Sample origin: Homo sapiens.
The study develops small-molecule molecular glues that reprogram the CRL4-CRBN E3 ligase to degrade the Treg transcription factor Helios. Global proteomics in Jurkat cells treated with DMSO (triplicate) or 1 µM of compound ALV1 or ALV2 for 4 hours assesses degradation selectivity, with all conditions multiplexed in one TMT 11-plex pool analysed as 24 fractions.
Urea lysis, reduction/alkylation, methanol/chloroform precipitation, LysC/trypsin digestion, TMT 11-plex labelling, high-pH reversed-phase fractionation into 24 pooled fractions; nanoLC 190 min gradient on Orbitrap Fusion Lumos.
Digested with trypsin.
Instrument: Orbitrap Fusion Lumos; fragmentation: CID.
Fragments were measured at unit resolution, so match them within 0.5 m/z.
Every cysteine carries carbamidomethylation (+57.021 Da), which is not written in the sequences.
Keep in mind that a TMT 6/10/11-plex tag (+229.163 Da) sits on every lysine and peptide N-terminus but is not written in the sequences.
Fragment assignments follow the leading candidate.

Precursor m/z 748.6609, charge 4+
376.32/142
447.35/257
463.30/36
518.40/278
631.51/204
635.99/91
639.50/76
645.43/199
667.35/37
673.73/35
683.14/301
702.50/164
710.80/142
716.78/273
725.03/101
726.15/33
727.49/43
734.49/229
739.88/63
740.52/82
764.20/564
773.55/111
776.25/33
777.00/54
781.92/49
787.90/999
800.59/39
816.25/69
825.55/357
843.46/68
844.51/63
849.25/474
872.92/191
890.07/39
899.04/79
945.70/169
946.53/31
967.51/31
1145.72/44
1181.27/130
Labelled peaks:
| m/z | ion |
|---|---|
| 376.32 | y1 |
| 447.35 | y2 |
| 518.40 | y3 |
| 631.51 | y4 |
| 645.43 | b15 3+ |
| 667.35 | b9 2+ |
| 683.14 | y19 3+ or b16 3+ |
| 702.50 | y5 or b2 |
| 725.03 | b10 2+ |
| 740.52 | b18 3+ |
| 764.20 | y22 3+ or b19 3+ |
| 773.55 | y6 |
| 787.90 | b20 3+ |
| 825.55 | b21 3+ |
| 849.25 | b22 3+ |
| 872.92 | b23 3+ |
| 890.07 | b14-H2O 2+ |
| 899.04 | b14 2+ |
| 945.70 | y8 or b5 |
| 967.51 | b15 2+ |
| 1181.27 | b20 2+ |
Best match: KDSGVASTEDSSSSHITAAAIAAK
Conf.: high, 99%
Molecular formula: C118[13C]12H218N31[15N]3O45
Precursor error: +0.5 ppm
Matched intensity: 77%
Protein's organism: Homo sapiens
Stretches of unproven order: K1-E9, I16-A18